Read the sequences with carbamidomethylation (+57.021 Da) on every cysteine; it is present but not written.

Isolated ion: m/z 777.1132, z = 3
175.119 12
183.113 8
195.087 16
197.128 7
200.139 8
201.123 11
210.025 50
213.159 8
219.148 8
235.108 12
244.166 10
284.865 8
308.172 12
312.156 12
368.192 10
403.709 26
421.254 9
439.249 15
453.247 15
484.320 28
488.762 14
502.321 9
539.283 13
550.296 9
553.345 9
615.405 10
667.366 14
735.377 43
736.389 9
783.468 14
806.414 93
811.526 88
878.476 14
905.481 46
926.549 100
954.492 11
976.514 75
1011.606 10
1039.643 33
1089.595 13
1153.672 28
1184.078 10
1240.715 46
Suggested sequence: GHILEGQAVALSNIDPVIELIK, 0.99
Formula: C105H177N27O32
Calculated monoisotopic mass: 2328.3053 Da
Mass error: +5.4 ppm
Intensity explained: 74%
Observed mass: 2328.318 Da
Ion assignments: 183.11 -> internal-LS-H2O, 195.09 -> b2, 197.13 -> internal-PV, 201.12 -> internal-LS, 213.16 -> internal-VI, 308.17 -> b3, 312.16 -> internal-DPV, 368.19 -> b7++, 403.71 -> b8++, 421.25 -> b4, 453.25 -> b9++, 488.76 -> b10++, 502.32 -> y4, 550.30 -> b5, 615.41 -> y5, 735.38 -> b7, 806.41 -> b8, 811.53 -> y7, 905.48 -> b9, 926.55 -> y8, 976.51 -> b10, 1039.64 -> y9, 1089.60 -> b11, 1153.67 -> y10, 1240.72 -> y11

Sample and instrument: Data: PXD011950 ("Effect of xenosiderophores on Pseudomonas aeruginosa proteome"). Sample organism: Pseudomonas aeruginosa PAO1. Experimental condition: strain: PAO1; material: cell lysate; medium: iron-starvation medium. Digested with trypsin. Source instrument: Q Exactive.